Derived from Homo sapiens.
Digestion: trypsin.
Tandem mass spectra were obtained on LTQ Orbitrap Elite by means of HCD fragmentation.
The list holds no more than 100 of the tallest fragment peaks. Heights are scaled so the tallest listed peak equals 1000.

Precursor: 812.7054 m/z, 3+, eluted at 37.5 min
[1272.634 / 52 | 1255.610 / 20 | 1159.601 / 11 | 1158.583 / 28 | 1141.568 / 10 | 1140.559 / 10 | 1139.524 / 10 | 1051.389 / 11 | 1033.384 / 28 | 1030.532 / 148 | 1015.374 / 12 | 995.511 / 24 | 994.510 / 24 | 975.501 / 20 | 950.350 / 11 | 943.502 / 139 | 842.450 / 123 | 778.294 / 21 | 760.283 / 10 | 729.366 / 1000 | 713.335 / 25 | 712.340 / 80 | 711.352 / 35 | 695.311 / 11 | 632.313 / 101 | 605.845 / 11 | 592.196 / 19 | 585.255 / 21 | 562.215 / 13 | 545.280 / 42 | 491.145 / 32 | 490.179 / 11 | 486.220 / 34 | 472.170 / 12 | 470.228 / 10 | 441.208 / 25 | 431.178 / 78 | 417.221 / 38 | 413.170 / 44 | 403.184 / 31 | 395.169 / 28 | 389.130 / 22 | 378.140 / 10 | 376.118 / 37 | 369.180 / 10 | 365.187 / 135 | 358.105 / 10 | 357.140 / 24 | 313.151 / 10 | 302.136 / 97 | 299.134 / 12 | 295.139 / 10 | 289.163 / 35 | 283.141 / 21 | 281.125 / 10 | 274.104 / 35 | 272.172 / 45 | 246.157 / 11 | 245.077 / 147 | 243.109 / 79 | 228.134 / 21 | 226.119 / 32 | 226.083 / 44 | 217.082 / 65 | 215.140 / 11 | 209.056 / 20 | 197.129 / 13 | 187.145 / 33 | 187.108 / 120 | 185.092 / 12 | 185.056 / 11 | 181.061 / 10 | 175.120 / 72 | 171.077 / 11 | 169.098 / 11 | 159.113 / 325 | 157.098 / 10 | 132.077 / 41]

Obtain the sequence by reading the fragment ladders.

Precursor: m/z 812.7054; charge: 3+; neutral mass: 2435.094 Da.

Here is the y series, read from the C-terminus and starting from water plus a proton (19.018):
y1 175.120: +156.102 = R
y2 289.163: +114.043 = N
y3 417.221: +128.058 = Q
y4 545.280: +128.059 = Q
y5 632.313: +87.033 = S
y6 729.366: +97.053 = P
y7 842.450: +113.084 = L/I
y8 943.502: +101.052 = T
y9 1030.532: +87.030 = S
y10 1158.583: +128.051 = Q
y11 1272.634: +114.051 = N
From: last y ion; to: whole peptide (MH+); difference: 1163.47 = an unread stretch

b-ion ladder, read starting at the N-terminus, from a single proton (1.007):
b2 187.108: +186.101 = a mass that would fit S + V
b3 302.136: +115.028 = D
b4 431.178: +129.042 = E
b5 562.215: +131.037 = M
b7 778.294: +216.079 = a mass that would fit C + L/I, or D + T, or E + S
b9 950.350: +172.056 = a mass that would fit D + G
b10 1051.389: +101.039 = T

Between the cleavages of b 1051.389 and y 1272.634, by the precursor mass: 113.09 = L/I

Together the steps give <gap 186.101>DEM<gap 216.079><gap 172.056>TLNQSTLPSQQNR, with each open stretch written as its mass. Leu and Ile weigh the same, so both are written L.

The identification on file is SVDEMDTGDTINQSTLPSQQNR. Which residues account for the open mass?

186.101 Da is SV, whose residues add up to 186.100.
216.079 Da is DT, whose residues add up to 216.075.
172.056 Da is GD, whose residues add up to 172.048.
Peptide mass: 2435.087 Da (calculated).

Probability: 99%
Peak assignments: 175.120 y1; 289.163 y2; 417.221 y3; 545.280 y4; 632.313 y5; 729.366 y6; 365.187 y6++; 842.450 y7; 943.502 y8; 1030.532 y9; 1158.583 y10; 1272.634 y11; 187.108 b2; 302.136 b3; 431.178 b4; 562.215 b5; 778.294 b7; 950.350 b9; 1051.389 b10; 711.352 y6-H2O; 712.340 y6-NH3; 1141.568 y10-NH3; 1255.610 y11-NH3; 169.098 b2-H2O; 413.170 b4-H2O; 760.283 b7-H2O; 1033.384 b10-H2O; 159.113 a2; 403.184 a4; 157.098 internal PS-CO; 185.092 internal PS; 187.145 internal TI-CO; 197.129 internal TI-H2O; 215.140 internal TI; 217.082 internal DT; 228.134 internal IN; 243.109 internal NQ; 245.077 internal DE; 274.104 internal DTG; 295.139 internal PSQ-H2O; 313.151 internal PSQ; 358.105 internal DEM-H2O; 376.118 internal DEM; 389.130 internal DTGD; 441.208 internal PSQQ; 491.145 internal DEMD